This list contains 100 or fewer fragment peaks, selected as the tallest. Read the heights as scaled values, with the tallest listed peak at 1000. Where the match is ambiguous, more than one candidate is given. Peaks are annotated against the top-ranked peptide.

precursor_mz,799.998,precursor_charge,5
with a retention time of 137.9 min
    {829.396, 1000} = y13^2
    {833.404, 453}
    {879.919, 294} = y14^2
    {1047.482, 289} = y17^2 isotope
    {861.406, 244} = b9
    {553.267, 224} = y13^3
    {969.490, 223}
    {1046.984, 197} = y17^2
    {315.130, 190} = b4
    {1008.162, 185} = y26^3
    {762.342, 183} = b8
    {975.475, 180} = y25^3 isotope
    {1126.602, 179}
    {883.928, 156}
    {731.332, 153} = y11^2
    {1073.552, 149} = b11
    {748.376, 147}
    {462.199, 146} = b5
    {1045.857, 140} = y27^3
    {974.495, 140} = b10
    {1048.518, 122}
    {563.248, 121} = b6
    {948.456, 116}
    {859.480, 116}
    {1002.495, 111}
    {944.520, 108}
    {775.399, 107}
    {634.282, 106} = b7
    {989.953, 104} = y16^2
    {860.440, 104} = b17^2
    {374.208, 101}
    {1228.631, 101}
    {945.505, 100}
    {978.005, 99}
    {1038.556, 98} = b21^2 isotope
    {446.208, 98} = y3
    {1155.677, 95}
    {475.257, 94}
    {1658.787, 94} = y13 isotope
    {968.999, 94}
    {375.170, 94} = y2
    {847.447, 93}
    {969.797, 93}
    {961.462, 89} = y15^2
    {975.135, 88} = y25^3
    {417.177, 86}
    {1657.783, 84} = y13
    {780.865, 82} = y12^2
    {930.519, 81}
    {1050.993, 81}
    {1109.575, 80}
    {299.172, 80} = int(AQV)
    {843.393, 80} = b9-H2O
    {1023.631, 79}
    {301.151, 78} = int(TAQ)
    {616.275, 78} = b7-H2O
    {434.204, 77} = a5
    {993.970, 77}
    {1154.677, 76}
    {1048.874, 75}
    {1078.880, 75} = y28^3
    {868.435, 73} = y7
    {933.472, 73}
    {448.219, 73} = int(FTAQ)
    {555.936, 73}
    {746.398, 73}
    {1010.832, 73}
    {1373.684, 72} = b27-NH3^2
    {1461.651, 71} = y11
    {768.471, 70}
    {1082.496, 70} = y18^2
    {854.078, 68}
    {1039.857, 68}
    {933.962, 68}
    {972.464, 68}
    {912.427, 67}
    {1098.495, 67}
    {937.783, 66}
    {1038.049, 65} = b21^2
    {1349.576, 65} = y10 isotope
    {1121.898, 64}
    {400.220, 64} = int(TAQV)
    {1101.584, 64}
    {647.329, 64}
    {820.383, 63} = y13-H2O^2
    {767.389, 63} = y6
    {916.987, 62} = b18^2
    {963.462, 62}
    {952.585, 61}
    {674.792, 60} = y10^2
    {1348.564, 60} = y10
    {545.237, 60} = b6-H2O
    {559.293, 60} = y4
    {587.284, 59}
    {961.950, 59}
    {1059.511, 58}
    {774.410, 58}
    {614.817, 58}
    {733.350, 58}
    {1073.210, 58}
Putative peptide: GAADFTAQVIVLNHPGQIANGYTPVLDC(+125.05)HTAHIAC(+125.05)K [99%]
Mods: N-ethylmaleimide on C28 and N-ethylmaleimide on C35; Calculated mass: 3994.9458 Da; Share of listed intensity explained: 56%; Neutral mass: 3994.954 Da

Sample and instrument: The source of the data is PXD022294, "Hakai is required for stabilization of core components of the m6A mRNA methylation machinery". Derived from Drosophila melanogaster. Sample conditions: strain: S2R+; material: cells; silac mix: Hakai knockdown (heavy) vs lacZ control knockdown (light), forward. Cleaved with trypsin. Which instrument and fragmentation? Q Exactive Plus and HCD.